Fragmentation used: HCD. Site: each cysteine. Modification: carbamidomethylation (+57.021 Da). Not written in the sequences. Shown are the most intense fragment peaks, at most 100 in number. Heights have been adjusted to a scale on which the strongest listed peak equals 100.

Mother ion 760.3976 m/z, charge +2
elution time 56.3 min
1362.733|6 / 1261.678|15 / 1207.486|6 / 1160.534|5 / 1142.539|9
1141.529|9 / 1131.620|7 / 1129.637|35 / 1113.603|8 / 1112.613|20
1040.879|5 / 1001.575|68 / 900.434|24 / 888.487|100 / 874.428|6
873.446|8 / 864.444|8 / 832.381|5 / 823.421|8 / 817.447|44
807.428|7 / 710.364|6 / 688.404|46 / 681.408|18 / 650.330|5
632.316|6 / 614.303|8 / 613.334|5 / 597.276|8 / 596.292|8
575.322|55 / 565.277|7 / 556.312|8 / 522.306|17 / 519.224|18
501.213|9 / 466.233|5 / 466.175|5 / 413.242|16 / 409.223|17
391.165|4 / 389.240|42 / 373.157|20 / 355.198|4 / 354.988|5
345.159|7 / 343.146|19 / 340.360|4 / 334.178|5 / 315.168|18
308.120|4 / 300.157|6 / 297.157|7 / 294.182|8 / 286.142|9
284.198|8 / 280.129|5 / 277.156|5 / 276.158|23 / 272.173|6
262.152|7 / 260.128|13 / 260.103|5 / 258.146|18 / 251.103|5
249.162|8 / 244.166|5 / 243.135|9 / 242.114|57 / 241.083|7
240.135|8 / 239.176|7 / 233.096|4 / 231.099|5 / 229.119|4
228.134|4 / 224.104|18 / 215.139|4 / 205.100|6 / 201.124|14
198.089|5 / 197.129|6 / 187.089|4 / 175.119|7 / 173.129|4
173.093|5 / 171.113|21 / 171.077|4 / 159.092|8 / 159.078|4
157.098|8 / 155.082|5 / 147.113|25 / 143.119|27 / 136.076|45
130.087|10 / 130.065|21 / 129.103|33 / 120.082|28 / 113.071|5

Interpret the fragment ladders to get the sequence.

Charge 2+ and m/z 760.3976 put the neutral mass of the precursor at 1518.781 Da.

Series: y; read from: C-terminus; start: water plus a proton (19.018):
y1 147.113: +128.095 = K
y2 276.158: +129.045 = E
y3 389.240: +113.082 = L/I
y4 575.322: +186.082 = W
y5 688.404: +113.082 = L/I
y6 817.447: +129.043 = E
y7 888.487: +71.040 = A
y8 1001.575: +113.088 = L/I
y9 1129.637: +128.062 = Q
Subtracting the last y ion from MH+: 390.15 = unidentified residues

b series (read from the N-terminus; start 1.007, a proton):
b2 159.078: +158.071 = possibly A + S, or G + T (order not shown)
b3 260.128: +101.050 = T
b4 391.165: +131.037 = M
b5 519.224: +128.059 = Q
b6 632.316: +113.092 = L/I
b8 832.381: +200.065 = possibly A + E (order not shown)

Partial sequence: [gap 158.071]TMQLAELWLEK. Any L could be I.

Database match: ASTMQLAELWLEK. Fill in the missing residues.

158.071: AS, 158.069 by calculation
Its calculated mass is 1518.775 Da, and the precursor gives 1518.781.

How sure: 0.99
Peak identities: 129.103 y1-18, 130.087 y1-17, 147.113 y1, 159.078 b2, 159.092 imm. W, 205.100 int(TM-28), 215.139 int(EL-28), 233.096 int(TM), 242.114 b3-18, 243.135 int(EL), 258.146 y2-18, 260.128 b3, 276.158 y2, 373.157 b4-18, 389.240 y3, 391.165 b4, 409.223 y6^2+, 501.213 b5-18, 519.224 b5, 556.312 y9-18^2+, 575.322 y4, 614.303 b6-18, 632.316 b6, 688.404 y5, 817.447 y6, 832.381 b8, 888.487 y7, 1001.575 y8, 1112.613 y9-17, 1129.637 y9